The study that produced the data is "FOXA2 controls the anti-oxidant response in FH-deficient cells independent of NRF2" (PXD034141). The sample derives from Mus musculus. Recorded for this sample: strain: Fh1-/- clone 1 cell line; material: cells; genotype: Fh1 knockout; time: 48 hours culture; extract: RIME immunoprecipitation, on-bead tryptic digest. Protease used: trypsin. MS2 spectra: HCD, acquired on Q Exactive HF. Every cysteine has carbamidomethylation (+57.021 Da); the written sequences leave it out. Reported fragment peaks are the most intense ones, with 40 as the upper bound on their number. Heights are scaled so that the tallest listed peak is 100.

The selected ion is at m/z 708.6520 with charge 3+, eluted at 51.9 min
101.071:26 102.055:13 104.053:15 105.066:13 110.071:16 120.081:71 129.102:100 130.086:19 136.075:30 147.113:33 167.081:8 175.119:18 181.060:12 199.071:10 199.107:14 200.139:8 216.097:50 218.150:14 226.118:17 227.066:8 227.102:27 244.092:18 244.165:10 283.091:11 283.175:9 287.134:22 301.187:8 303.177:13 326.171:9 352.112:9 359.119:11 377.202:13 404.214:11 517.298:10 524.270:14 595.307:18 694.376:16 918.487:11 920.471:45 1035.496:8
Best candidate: SQAPETTMDQDPEVAFTEK
Confidence: 99%
Modified residues: none
Formula: C89H138N22O36S
Precursor mass error: -1.1 ppm
Explained intensity: 70%
Bonds covered: 9 of 18
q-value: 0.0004
From protein: RRP12-like protein (Rrp12, Q6P5B0)
Protein positions: 72-90
Protein's organism: Mus musculus
Measured neutral mass: 2122.934 Da
Order not fixed by the main ion series: S1-Q2, P4-Q10, P12-E13, T17-E18
Fragment ions: 147.113 is y1; 377.202 is y3; 524.270 is y4; 595.307 is y5; 694.376 is y6; 920.471 is y8; 1035.496 is y9; 216.097 is b2; 287.134 is b3; 129.102 is y1-H2O; 130.086 is y1-NH3; 199.071 is b2-NH3; 199.107 is PE-CO internal; 227.102 is PE internal; 244.092 is DQ internal; 326.171 is PEV internal; 359.119 is DQD internal; 101.071 is imm Q; 102.055 is imm E; 104.053 is imm M; 120.081 is imm F